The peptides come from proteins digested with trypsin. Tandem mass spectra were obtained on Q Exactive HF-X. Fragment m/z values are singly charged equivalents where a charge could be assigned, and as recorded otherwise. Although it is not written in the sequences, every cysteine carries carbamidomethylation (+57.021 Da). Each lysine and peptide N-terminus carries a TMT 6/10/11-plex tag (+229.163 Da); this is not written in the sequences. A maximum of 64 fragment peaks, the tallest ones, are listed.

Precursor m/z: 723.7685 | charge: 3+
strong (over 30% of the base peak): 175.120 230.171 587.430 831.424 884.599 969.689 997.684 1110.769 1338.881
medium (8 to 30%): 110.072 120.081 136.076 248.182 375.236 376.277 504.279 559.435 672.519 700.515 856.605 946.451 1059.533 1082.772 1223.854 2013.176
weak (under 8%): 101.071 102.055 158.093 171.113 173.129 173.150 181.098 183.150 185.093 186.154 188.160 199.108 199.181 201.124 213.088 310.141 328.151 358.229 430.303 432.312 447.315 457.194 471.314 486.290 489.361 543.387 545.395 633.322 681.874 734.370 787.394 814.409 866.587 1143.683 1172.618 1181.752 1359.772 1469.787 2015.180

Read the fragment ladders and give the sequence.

The neutral mass is 2168.284 Da for the 3+ precursor at m/z 723.7685.

y series, C-terminal end first, starting from the mass of water plus a proton (19.018):
y1 175.120: +156.102 = R
y3 375.236: +200.116 = a gap that fits L/I + S, or T + V (order open)
y4 504.279: +129.043 = E
y5 633.322: +129.043 = E
y6 734.370: +101.048 = T
y7 831.424: +97.054 = P
y8 946.451: +115.027 = D
y9 1059.533: +113.082 = L/I
y10 1172.618: +113.085 = L/I
y ion 1469.787: +297.169 = unidentified residues
Mass difference, last y ion to MH+: 699.50 = a gap that fits K(+229.16) + L/I, after taking off the terminal +229.16 (order open)

b ions, from the N-terminus, starting at a proton (1.007):
b1 587.430: +586.423 = K(+229.16) with the terminal +229.16
b2 700.515: +113.085 = L/I
b4 884.599: +184.084 = a gap that fits P + S (order open)
b5 997.684: +113.085 = L/I
b6 1110.769: +113.085 = L/I
b7 1223.854: +113.085 = L/I
b8 1338.881: +115.027 = D

From these steps alone: KL{184.084}LLLDPTEE{200.116}R. L = Leu or Ile.

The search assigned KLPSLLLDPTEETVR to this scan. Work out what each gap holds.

184.084 Da is PS, whose residues add up to 184.085.
200.116 Da is TV, whose residues add up to 200.116.
The whole peptide comes to 2168.282 Da, against 2168.284 measured.

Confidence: 99%
Peaks accounted for: 175.120 -> y1, 375.236 -> y3, 504.279 -> y4, 633.322 -> y5, 734.370 -> y6, 831.424 -> y7, 946.451 -> y8, 1059.533 -> y9, 1172.618 -> y10, 1469.787 -> y13, 587.430 -> b1, 700.515 -> b2, 884.599 -> b4, 997.684 -> b5, 1110.769 -> b6, 1223.854 -> b7, 1338.881 -> b8, 158.093 -> y1-NH3, 866.587 -> b4-H2O, 559.435 -> a1, 672.519 -> a2, 856.605 -> a4, 969.689 -> a5, 1082.772 -> a6, 171.113 -> int(PT-CO), 173.129 -> int(SL-CO), 181.098 -> int(PT-H2O), 185.093 -> int(PS), 199.108 -> int(PT), 201.124 -> int(SL), 213.088 -> int(DP), 310.141 -> int(PTE-H2O), 328.151 -> int(PTE), 457.194 -> int(PTEE), 102.055 -> imm(E), 230.171 -> tag ion